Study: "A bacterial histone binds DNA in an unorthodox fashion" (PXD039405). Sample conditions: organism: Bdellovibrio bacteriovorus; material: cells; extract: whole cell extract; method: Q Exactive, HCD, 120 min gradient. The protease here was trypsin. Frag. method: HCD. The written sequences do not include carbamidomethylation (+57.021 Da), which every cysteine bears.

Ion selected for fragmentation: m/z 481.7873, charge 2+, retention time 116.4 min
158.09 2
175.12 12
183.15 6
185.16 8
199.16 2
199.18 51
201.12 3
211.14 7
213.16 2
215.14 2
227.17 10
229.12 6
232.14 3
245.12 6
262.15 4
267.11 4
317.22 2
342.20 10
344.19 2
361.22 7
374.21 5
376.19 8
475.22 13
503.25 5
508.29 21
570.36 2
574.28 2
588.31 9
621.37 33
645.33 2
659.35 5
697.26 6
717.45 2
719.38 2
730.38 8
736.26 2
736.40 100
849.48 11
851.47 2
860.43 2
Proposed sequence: LIDLFVSR [0.99]
Formula: C45H75N11O12; Theoretical neutral mass: 961.5597 Da; Precursor mass error: +0.4 ppm; Backbone bonds with an ion: 7 of 7; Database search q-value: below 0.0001; Organism: Bdellovibrio bacteriovorus; Stretches of unproven order: none
Peak identities: y(1) = 175.12; y(2) = 262.15; y(3) = 361.22; y(4) = 508.29; y(5) = 621.37; y(6) = 736.40; y(7) = 849.48; b(2) = 227.17; b(3) = 342.20; y(1)-NH3 = 158.09; y(2)-NH3 = 245.12; y(3)-NH3 = 344.19; y(6)-NH3 = 719.38; a(2) = 199.18; internal ID-CO = 201.12; internal ID = 229.12; internal DLF = 376.19